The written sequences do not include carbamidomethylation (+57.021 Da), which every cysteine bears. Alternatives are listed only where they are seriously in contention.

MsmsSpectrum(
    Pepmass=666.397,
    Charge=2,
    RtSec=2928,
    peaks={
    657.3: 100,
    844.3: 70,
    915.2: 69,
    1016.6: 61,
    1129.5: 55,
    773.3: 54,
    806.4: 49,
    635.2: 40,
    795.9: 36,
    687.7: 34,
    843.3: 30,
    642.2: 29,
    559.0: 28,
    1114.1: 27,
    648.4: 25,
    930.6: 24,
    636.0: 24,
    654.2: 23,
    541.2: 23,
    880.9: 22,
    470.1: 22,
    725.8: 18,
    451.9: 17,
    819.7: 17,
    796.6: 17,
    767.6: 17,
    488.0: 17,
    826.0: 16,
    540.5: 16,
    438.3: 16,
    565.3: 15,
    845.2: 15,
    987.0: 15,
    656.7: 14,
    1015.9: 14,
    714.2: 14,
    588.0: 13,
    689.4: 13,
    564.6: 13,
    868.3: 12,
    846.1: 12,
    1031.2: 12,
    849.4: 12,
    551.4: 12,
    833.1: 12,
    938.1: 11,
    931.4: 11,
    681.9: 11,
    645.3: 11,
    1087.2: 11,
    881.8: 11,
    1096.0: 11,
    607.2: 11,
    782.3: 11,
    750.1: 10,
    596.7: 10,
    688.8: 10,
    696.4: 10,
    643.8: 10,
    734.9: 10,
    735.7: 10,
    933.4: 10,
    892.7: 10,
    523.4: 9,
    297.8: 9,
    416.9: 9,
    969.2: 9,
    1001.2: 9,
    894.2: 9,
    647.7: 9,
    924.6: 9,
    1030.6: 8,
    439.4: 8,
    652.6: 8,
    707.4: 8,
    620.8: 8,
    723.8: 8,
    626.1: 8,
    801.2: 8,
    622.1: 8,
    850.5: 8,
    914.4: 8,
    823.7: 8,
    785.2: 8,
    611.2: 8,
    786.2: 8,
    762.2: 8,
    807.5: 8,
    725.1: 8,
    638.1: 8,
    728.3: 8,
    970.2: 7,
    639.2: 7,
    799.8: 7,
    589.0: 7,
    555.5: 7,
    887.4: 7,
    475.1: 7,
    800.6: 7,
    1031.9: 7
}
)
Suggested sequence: TTLTAAIT[Formyl]TVLAK
Probability correct: 0.85
Other candidates: TTLTAAITT[Formyl]VLAK [0.05]
The site of the modification is ambiguous.
Molecular formula: C59H106N14O20 | Calculated mass: 1330.7708 Da | Share of listed intensity explained: 34% | Bonds covered: 6 of 12 | Organism: Trichococcus patagoniensis | Measured neutral mass: 1330.779 Da
Peaks accounted for (first sequence):
m/z 416.9: b(4)
m/z 470.1: b(5)-H2O
m/z 488.0: b(5)
m/z 541.2: b(6)-H2O
m/z 559.0: b(6)
m/z 565.3: y(11)++
m/z 654.2: b(7)-H2O
m/z 657.3: precursor-H2O++
m/z 773.3: y(7)
m/z 801.2: b(8)
m/z 844.3: y(8)
m/z 845.2: y(8) isotope
m/z 915.2: y(9)
m/z 1016.6: y(10)
m/z 1129.5: y(11)

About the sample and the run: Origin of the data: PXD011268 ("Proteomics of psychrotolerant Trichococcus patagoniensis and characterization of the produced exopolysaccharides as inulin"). The sample comes from Trichococcus patagoniensis. The digest was prepared with trypsin. Spectra were acquired by CID fragmentation; the instrument was LTQ Orbitrap. Fragment m/z values are accurate only to about 0.5.